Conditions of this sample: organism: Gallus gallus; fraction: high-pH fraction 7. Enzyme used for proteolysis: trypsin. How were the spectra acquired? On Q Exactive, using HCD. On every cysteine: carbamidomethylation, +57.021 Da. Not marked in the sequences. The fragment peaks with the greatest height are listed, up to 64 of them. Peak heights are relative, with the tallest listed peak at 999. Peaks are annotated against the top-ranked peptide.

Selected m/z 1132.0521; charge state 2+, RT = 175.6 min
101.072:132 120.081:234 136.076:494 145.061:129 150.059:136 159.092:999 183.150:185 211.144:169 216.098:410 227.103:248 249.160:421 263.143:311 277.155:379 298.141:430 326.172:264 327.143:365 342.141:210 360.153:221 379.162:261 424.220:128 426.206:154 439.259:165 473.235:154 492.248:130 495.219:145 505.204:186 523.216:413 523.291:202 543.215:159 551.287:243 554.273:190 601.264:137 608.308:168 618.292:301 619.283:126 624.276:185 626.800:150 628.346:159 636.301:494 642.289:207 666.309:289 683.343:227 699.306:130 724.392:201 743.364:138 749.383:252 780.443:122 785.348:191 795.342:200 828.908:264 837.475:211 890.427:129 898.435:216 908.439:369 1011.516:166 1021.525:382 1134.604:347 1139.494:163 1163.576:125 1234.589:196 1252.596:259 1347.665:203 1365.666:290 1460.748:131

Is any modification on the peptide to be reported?
No reportable modification.

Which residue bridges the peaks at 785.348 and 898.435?
Delta = 113.087; match: leucine or isoleucine (L/I) (residue mass 113.084).

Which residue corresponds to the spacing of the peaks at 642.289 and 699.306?
A difference of 57.017 is observed; it matches glycine (G), residue mass 57.021.

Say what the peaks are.
101.072: Imm-Q | 136.076: Imm-Y | 150.059: y1 | 159.092: Imm-W | 263.143: y2 | 298.141: internal-PEA | 327.143: b3-18 | 360.153: internal-GSSQ | 379.162: internal-SQY | 426.206: y3 | 492.248: internal-SQYL | 554.273: y4 | 624.276: b6-18 | 642.289: b6 | 699.306: b7 | 785.348: y7 | 898.435: y8 | 1011.516: y9 | 1139.494: b11 | 1234.589: b12-18 | 1252.596: b12 | 1347.665: b13-18 | 1365.666: b13 | 1460.748: b14-18

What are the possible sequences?
ASWPEAGPVDEILIGSSQYLM (99%)

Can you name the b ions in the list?
b6, b7, b11, b12 and b13.

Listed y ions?
y1, y2, y3, y4, y7, y8 and y9.

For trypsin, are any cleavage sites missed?
None present.